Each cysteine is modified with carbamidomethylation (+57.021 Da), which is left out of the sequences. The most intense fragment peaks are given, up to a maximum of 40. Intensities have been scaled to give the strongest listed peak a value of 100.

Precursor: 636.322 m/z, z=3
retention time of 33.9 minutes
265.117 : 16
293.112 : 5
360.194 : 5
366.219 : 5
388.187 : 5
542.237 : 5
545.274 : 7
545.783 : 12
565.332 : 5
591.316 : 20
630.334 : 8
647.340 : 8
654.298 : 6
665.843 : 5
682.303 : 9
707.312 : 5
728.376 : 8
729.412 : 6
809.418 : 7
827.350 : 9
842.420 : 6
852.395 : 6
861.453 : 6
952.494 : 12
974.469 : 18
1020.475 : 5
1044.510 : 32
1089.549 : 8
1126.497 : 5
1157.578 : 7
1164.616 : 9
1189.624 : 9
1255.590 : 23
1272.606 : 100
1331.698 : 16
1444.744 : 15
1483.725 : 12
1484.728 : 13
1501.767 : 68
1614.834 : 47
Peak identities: 265.117 a2, 293.112 b2, 388.187 b3-H2O, 545.274 y10++, 565.332 y5, 630.334 y12++, 665.843 y13++, 952.494 y9, 1089.549 y10, 1444.744 y14, 1483.725 y15-H2O, 1484.728 y15-NH3, 1501.767 y15, 1614.834 y16
Proposed peptides:
1) EYIGNAAVHGQMATVFAK (fairly confident, 90%)
Chemical formula: C85H131N23O25S
Share of listed intensity explained: 40%
Bond coverage: 8 of 17
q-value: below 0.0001
Neutral mass: 1905.944 Da

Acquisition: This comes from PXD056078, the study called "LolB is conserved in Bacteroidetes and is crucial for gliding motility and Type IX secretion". The sample comes from Flavobacterium johnsoniae. The proteins underwent trypsin digestion. Note that the instrument was timsTOF Pro.